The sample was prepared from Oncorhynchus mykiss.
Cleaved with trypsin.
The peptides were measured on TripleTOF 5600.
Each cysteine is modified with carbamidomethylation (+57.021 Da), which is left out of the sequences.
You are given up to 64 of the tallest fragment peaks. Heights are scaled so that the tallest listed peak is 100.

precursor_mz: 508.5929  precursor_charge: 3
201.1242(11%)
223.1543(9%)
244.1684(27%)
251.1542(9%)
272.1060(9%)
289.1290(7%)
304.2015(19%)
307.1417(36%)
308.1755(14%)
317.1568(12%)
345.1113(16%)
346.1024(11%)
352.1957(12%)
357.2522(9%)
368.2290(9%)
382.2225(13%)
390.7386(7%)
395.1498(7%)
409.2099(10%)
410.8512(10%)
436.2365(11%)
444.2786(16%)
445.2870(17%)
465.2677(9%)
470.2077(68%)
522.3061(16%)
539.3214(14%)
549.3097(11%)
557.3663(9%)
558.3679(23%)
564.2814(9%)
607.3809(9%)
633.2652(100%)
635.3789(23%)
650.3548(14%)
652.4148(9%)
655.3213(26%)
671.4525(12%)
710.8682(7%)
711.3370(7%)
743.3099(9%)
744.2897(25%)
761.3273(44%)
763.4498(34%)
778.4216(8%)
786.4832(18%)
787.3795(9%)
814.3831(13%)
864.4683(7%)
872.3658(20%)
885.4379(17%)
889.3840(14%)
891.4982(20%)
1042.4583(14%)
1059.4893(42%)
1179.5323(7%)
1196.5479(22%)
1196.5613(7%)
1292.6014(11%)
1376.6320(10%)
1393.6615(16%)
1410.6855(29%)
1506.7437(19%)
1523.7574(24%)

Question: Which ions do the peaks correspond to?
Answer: 307.14 y2 +CK, 470.21 y3 +Y, 633.27 y4 +Y, 761.33 y5 +Q, 889.38 y6 +Q, 1059.49 y8 +GL, 1196.55 y9 +H, 655.32 y10²⁺ +L, 1410.69 y11 +T, 522.31 b5, 635.38 b6 +L, 763.45 b7 +Q, 382.22 b7²⁺, 891.50 b8 +Q, 744.29 y5-NH3, 872.37 y6-NH3, 1042.46 y8-NH3, 1179.53 y9-NH3, 1292.60 y10-NH3, 1393.66 y11-NH3, 1523.76 precursor, 352.20 internal-TLH

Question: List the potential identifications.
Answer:
- LTLHGLQQYYCK	99%

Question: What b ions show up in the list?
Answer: b5, b6, b7 and b8.

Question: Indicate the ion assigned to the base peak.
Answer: At m/z 633.2652 the ion is y4, which denotes the last 4 residues (YYCK), charge 1+.